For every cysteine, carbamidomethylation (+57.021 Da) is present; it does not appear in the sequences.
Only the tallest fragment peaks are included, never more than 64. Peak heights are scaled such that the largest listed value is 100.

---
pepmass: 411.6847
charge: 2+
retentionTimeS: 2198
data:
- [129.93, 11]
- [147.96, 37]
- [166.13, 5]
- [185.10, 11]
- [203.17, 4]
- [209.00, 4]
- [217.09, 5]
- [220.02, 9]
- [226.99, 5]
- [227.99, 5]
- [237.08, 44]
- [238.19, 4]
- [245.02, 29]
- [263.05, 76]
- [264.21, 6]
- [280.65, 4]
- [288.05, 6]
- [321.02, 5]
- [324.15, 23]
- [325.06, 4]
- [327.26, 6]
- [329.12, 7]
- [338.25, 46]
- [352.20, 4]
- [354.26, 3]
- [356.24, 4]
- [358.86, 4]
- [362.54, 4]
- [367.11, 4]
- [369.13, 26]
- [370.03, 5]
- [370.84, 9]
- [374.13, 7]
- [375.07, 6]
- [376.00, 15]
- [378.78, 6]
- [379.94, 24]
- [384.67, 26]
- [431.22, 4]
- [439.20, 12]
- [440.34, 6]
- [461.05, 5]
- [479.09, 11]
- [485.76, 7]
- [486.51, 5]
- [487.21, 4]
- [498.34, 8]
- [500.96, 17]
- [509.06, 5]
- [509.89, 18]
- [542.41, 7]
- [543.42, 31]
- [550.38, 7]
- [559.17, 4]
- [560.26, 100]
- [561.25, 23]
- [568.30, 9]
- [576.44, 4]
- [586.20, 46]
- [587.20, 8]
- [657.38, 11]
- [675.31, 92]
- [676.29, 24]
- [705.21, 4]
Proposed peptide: VHPPEDE
Chance of being right: 0.99
PTMs: none
Calculated mass: 821.3555 Da
From protein: Clathrin light chain (clc1, Q9USP6)
Measured neutral mass: 821.355 Da
Peak assignments:
y1-H2O 129.93
y1 147.96
b2 237.08
y2-H2O 245.02
y2 263.05
b6^2 338.25
y3-H2O 374.13
b4 431.22
b5 560.26
b5 isotope 561.25
y5 586.20
y5 isotope 587.20
b6 675.31
b6 isotope 676.29
y6-H2O 705.21

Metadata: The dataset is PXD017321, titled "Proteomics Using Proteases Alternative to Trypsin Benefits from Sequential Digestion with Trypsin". organism=Schizosaccharomyces pombe OY26. Conditions of this sample: strain: oy26; material: whole cell lysate; extract: in-gel digest with GluC. Digested with Glu-C. These are CID spectra acquired on LTQ Orbitrap Elite. The fragment scans are low resolution (about ±0.5 m/z).